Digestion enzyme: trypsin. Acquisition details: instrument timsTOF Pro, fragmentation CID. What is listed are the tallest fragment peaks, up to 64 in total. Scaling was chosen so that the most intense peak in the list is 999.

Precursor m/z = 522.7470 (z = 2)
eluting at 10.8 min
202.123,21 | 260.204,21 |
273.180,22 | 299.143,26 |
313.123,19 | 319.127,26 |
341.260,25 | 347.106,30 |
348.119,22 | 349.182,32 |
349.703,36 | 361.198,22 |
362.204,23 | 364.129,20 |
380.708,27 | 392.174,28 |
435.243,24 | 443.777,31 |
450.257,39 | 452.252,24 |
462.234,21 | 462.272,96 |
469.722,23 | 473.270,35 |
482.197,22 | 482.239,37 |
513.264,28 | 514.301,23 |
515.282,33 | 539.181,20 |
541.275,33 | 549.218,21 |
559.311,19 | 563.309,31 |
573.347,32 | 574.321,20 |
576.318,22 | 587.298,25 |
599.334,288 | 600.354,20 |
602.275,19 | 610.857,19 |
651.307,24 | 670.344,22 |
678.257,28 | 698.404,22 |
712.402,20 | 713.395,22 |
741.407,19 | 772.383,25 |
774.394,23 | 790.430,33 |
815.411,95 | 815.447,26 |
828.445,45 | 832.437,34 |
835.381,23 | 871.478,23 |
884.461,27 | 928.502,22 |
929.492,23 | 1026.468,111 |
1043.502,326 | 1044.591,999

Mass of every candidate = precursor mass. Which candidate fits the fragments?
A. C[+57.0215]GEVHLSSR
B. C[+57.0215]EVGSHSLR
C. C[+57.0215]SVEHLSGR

It is A, C[+57.0215]GEVHLSSR.

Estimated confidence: confident
Fragment ions: 347.106: b3 | 349.182: y3 | 349.703: y6^2 | 392.174: b7^2 | 462.272: y4 | 599.334: y5 | 698.404: y6 | 884.461: y8